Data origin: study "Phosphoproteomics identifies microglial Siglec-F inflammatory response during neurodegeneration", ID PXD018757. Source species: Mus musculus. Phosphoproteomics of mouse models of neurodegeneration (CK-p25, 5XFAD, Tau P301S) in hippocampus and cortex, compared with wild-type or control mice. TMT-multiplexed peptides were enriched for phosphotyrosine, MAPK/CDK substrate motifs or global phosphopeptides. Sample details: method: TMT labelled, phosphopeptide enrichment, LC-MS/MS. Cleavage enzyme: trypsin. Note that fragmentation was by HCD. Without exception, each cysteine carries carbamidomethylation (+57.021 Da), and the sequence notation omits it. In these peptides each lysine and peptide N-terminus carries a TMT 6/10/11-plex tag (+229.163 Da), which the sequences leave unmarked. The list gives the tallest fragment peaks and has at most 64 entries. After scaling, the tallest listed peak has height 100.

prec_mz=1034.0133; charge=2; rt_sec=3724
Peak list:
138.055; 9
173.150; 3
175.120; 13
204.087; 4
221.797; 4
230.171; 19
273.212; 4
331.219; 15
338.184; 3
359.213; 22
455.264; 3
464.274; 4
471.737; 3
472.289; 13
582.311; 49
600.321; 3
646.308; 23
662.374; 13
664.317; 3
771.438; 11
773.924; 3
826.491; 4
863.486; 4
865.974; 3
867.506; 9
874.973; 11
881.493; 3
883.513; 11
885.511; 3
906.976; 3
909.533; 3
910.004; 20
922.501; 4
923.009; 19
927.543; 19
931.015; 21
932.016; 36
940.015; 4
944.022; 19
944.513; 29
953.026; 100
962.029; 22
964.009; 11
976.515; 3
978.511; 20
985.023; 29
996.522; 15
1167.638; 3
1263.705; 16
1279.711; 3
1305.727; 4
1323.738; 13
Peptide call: EM[Oxidation]GT[Phospho]PLADTPTRPVTR (90%)
Elemental formula: C81[13C]4H145N23[15N]O31PS
Monoisotopic mass: 2066.0070 Da
Precursor error: +2.4 ppm
Intensity explained: 28%
Cleavages seen: 6 of 15
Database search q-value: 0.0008
Taxon: Mus musculus
Measured neutral mass: 2066.012 Da
Order taken from the database: M2-T4, P5-D8, P10-R12, P13-T15
Labelled peaks: 175.120 y1 | 472.289 y4 | 826.491 y7 | 927.543 y8 | 464.274 y8(2+) | 1323.738 y12 | 662.374 y12(2+) | 359.213 b1 | 455.264 y4-NH3 | 909.533 y8-H2O | 1305.727 y12-H2O | 646.308 b4-H3PO4 | 331.219 a1 | 985.023 precursor-H3PO4(2+) | 230.171 cleaved tag